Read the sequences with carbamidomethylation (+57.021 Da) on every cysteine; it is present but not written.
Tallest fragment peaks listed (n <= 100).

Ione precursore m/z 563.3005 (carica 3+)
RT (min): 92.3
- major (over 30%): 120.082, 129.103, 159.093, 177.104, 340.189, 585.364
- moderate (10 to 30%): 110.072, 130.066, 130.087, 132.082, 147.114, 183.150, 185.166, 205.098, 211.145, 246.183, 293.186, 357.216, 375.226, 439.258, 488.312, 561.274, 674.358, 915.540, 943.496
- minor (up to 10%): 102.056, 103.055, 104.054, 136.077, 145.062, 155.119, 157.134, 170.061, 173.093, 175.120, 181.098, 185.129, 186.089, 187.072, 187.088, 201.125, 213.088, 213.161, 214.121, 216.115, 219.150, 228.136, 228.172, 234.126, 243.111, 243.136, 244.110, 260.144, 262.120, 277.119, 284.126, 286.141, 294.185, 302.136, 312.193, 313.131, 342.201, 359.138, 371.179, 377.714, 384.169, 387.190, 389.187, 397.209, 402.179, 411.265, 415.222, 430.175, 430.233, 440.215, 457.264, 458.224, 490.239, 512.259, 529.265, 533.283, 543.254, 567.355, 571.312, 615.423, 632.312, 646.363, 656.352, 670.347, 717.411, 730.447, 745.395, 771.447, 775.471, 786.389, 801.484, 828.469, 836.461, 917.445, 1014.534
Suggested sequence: MKETAIAN(+0.98)GWPLEVK
Match probability: 0.99
Formula: C76H122N18O23S
Calculated mass: 1686.8651 Da
Precursor mass error: +8.6 ppm
From protein: Aconitate hydratase, mitochondrial (ACO1, P82611)
Taxon: Candida albicans
Observed mass: 1686.880 Da
Order not shown by the fragments: M1-K2
Peak labels:
102.056: imm. E
104.054: imm. M
129.103: y1-H2O
130.087: y1-NH3
147.114: y1
157.134: AI-CO internal
159.093: imm. W
173.093: TA internal
183.150: PL-CO internal
185.129: AI internal
187.072: AN(+0.98) internal
211.145: PL internal
216.115: GW-CO internal
228.172: y2-H2O
243.136: LE internal
244.110: GW internal
246.183: y2
260.144: b2
284.126: ETA-H2O internal
293.186: y5 2+
302.136: ETA internal
340.189: PLE internal
357.216: y3-H2O
359.138: N(+0.98)GW internal
371.179: b3-H2O
375.226: y3
377.714: y6-NH3 2+
389.187: b3
415.222: ETAI internal
430.175: AN(+0.98)GW internal
430.233: KETA internal
439.258: PLEV internal
488.312: y4
490.239: b4
561.274: b5
567.355: y5-H2O
585.364: y5
646.363: a6
656.352: b6-H2O
674.358: b6
745.395: b7
771.447: y6
828.469: y7
917.445: b9
943.496: y8
1014.534: y9

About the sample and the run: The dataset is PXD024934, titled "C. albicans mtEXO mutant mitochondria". Sample origin: Candida albicans. Conditions of this sample: material: isolated mitochondria; extract: FASP trypsin digest. The proteins were cleaved with trypsin. MS2 spectra: HCD, acquired on LTQ Orbitrap Elite.